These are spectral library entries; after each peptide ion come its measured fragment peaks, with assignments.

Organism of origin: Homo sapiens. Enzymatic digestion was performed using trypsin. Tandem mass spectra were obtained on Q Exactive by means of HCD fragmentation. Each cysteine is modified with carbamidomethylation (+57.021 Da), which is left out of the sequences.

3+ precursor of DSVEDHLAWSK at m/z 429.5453
101.072:11
102.056:15 Imm-E
104.054:11
110.073:20 Imm-H
120.082:35
129.067:8
129.104:50 y1-H2O
130.048:11
130.067:7
130.088:19 y1-NH3
136.077:18
143.120:6
145.099:12
147.115:40 y1
149.046:19
156.078:8
157.062:6
159.118:12
167.056:9
171.115:6
175.073:40 a2
175.120:16
183.115:8
187.109:7
189.089:7
193.098:12
199.183:40
201.126:21
203.068:13 b2
217.085:8
227.178:15
229.122:9
234.148:14 y2
294.183:8
310.178:11
316.696:16
341.021:36
341.221:8
346.147:6
359.032:100
363.191:9
364.129:6
371.208:12 y6++
401.290:7
420.223:11 y3
423.265:6
474.273:9
484.237:23 y8-H2O++
484.745:15
491.267:17 y4
493.248:14 y8++
494.296:8
514.384:10
533.297:12
542.781:11 y9++
587.349:7
604.364:11
632.372:51
639.292:8
687.437:9
730.445:7
745.433:19
746.420:7
856.444:7 y7
Chance of being right: 99%

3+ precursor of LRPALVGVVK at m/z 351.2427
73.085:6
84.045:2
84.082:19 Imm-K-NH3
86.097:100 Imm-L/I
99.056:2
110.073:8
120.082:7
129.083:2
129.104:38 y1-H2O
129.138:3
130.068:3
130.087:17 y1-NH3
136.077:5
141.103:4 int PA-CO
147.114:46 y1
157.100:13 int VG
157.128:2
159.092:3
169.100:3 int PA
170.060:2
171.150:2
173.132:3 y3++
175.120:5 b3-H2O++
185.167:3
186.125:2
197.130:2
199.085:2
201.125:18
205.650:15
211.146:6
228.175:7 y2-H2O
229.122:2
246.185:38 y2
251.175:5 y5++
253.168:12 b2-NH3
256.169:15 int VGV
258.125:2
260.200:5
262.141:3
262.194:23
270.196:8 b2
276.192:7 b5++
282.186:2 int PAL
300.957:2
327.242:2 y3-H2O
331.216:2
345.251:6 y3
375.227:3
391.236:2
402.155:3
402.276:69 y4
410.291:10 a4
425.266:2
438.287:59 b4
444.296:2 b9-H2O++
474.296:7
501.345:22 y5
523.377:35 a5
551.373:85 b5
551.516:2
551.568:3
553.371:3
603.346:2
707.466:3 b7
Chance of being right: 99%

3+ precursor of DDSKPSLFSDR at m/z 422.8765
88.040:12 a1
101.072:5
102.056:6
110.073:19
120.082:74 Imm-F
127.088:5
129.104:100
130.087:20
136.078:21
140.145:6
141.104:6
143.120:9
147.115:43
159.077:11
169.099:24
169.135:6
171.114:10
173.130:23
175.121:33 y1
183.115:7
183.152:5
185.058:15
185.093:5
185.167:13
197.131:8
199.182:17
201.126:18
203.069:11 a2
216.136:5
227.177:6
231.062:5 b2
235.118:6
244.170:6
246.185:11
254.152:6
260.200:5
282.184:7
342.197:6
349.190:5
357.195:6
375.218:5
377.182:27 y3
384.550:6
400.213:7
404.228:6
405.224:8
411.213:6 y7++
464.251:5
473.237:5
500.289:14
519.284:5
524.253:30 y4
525.248:9
545.342:12
546.313:6
559.366:6
567.287:5 y10-H2O++
576.327:12
631.362:5
674.371:7
731.403:36
745.429:5
799.399:23
821.424:15 y7
Chance of being right: 99%

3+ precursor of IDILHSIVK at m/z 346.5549
72.082:6 Imm-V
74.863:1
83.686:1
84.082:9 Imm-K-NH3
86.097:100 Imm-L/I
86.108:1
86.110:2
88.040:2 Imm-D
98.025:1
110.073:8 Imm-H
120.083:3
120.105:1
129.104:9 y1-H2O
130.069:1
130.087:9 y1-NH3
136.080:1
141.104:5
147.115:16 y1
170.062:4
183.117:2
185.117:30
199.179:2
201.126:31 a2
201.164:1
212.289:5
225.100:2 int HS
229.121:11 b2
230.120:1
239.977:1
246.186:2 y2
251.154:3 int LH
268.373:1
269.746:1
272.176:2
292.186:4 y5++
338.185:4 int LHS
348.727:7 y6++
359.266:1 y3
391.238:3
405.273:2 y7++
433.260:2
437.253:3
446.304:5 y4
447.300:2
451.270:2 int ILHS
456.777:1
462.788:6 y8++
479.269:2 int DILH
522.320:2
548.284:1
550.337:2
566.302:4
583.364:9 y5
661.364:3 b6-H2O
696.450:9 y6
697.428:3
778.433:1
791.847:1
Chance of being right: 99%